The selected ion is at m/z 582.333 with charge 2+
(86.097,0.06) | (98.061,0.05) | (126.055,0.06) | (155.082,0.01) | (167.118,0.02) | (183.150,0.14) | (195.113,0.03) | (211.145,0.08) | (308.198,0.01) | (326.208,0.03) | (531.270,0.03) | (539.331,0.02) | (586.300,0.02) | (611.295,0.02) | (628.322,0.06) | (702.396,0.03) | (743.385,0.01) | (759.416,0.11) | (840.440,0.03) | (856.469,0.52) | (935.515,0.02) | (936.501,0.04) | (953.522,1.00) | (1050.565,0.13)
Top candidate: LPPPGYGRPPI 0.99
Calculated mass: 1162.6499 Da | Cleavages seen: 7 of 10 | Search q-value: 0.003 | Order taken from the database: L1-P2, G7-R8, P10-I11
Annotated peaks:
- imm(L/I), 86.097
- int. PG, 155.082
- int. PP-CO, 167.118
- a2, 183.150
- int. PP, 195.113
- b2, 211.145
- b3, 308.198
- y3, 326.208
- int. PGYGR, 531.270
- y5, 539.331
- int. PPGYGR, 628.322
- y6, 702.396
- y7, 759.416
- y8, 856.469
- b9, 935.515
- y9-NH3, 936.501
- y9, 953.522

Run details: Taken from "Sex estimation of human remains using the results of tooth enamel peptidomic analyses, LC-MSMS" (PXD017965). Species: Homo sapiens. Enamel etched with 1.5 M HCl (three 4-min or one 10-min incubation), dried, desalted on SDB-XC StageTips; nanoLC on 50 cm C18 column, Q Exactive Plus, data-dependent HCD MS/MS. Sample details: material: tooth enamel (archaeological remains). Protease: none.